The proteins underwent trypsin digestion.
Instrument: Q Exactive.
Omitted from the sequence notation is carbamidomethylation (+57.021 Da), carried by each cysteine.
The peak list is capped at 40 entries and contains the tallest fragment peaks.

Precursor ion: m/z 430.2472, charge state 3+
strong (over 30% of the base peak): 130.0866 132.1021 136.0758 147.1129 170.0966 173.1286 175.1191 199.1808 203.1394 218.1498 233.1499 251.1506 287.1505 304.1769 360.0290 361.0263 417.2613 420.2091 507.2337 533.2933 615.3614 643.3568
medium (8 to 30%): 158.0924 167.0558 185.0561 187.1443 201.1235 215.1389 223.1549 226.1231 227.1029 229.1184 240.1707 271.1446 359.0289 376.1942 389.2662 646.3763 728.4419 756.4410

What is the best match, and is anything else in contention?
1. FRLPELLDSAK (0.99)

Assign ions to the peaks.
147.1129 y1, 218.1498 y2, 420.2091 y4, 533.2933 y5, 646.3763 y6, 304.1769 b2, 417.2613 b3, 643.3568 b5, 756.4410 b6, 130.0866 y1-NH3, 201.1235 y2-NH3, 287.1505 b2-NH3, 389.2662 a3, 615.3614 a5, 728.4419 a6, 227.1029 int(PE), 229.1184 int(LD)

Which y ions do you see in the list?
y1, y2, y4, y5 and y6.

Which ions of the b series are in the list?
b2, b3, b5 and b6.